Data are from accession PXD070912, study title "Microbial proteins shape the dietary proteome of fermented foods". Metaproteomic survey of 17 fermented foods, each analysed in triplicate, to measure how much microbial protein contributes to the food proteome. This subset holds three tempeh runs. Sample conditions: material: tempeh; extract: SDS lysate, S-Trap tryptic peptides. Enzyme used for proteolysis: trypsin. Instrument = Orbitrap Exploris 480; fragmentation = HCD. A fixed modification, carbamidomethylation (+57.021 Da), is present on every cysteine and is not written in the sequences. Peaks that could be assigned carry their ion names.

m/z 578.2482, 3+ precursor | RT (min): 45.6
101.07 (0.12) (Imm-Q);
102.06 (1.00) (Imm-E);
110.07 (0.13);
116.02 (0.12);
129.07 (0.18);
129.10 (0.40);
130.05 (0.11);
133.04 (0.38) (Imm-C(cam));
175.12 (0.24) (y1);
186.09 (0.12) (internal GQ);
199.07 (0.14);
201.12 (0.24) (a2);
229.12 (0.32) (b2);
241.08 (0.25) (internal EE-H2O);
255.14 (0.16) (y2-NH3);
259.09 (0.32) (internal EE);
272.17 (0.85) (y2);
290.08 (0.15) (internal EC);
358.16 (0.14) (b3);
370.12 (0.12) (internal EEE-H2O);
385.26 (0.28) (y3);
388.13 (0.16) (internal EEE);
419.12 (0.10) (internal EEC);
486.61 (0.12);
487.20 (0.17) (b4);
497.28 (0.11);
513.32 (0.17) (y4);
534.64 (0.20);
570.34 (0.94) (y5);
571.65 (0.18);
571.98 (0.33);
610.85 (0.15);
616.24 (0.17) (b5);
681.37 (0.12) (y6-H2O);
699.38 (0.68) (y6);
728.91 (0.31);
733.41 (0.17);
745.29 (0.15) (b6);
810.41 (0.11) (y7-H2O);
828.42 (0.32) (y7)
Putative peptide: VEEEEECEEGQIPR (firm)
Matched intensity: 75%
Backbone bonds with an ion: 12 of 13
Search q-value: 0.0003
Residues the ladder does not order: V1-E2